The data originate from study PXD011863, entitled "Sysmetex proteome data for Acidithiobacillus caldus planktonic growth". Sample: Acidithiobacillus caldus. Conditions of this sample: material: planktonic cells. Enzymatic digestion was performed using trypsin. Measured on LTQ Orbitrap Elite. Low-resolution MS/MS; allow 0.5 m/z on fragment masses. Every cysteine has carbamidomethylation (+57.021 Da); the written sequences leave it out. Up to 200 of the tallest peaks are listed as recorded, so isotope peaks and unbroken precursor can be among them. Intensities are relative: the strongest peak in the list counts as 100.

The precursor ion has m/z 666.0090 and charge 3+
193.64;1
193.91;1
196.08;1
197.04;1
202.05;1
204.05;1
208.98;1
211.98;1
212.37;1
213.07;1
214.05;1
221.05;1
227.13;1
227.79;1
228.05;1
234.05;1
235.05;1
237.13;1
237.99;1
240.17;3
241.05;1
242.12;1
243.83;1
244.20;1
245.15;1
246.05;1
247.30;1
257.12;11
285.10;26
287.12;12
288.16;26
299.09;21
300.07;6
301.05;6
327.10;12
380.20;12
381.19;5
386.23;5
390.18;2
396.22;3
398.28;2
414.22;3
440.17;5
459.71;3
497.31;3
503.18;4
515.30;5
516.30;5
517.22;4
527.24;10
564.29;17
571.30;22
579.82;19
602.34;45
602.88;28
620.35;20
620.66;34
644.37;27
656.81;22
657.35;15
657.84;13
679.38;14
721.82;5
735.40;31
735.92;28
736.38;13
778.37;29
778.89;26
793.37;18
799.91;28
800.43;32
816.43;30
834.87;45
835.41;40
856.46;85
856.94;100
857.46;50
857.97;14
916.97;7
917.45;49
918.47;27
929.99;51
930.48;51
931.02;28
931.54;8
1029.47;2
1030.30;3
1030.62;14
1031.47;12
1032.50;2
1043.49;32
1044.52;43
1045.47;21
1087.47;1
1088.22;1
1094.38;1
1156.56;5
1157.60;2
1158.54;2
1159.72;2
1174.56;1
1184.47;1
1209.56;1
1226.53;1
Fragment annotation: y4 390.18, y5 +I 503.18, y9++ 414.22, y12++ +YRG 602.34, y14++ +HE 735.40, y15++ +E 799.91, y16++ +L 856.94, y17++ +F 929.99, y17+++ 620.66, b2 +HF 285.10, b3 +L 398.28, b4 +E 527.24, b6 +HE 793.37, b3-H2O 380.20, a2 257.12
Best candidate: HFLEHEYRGGPVAIGSAR (prob. 0.99)
Modifications: none
Share of listed intensity explained: 26%
Precursor neutral mass: 1995.005 Da
Residues whose order the peaks leave open: H5-E6, Y7-G9, G10-A13, G15-R18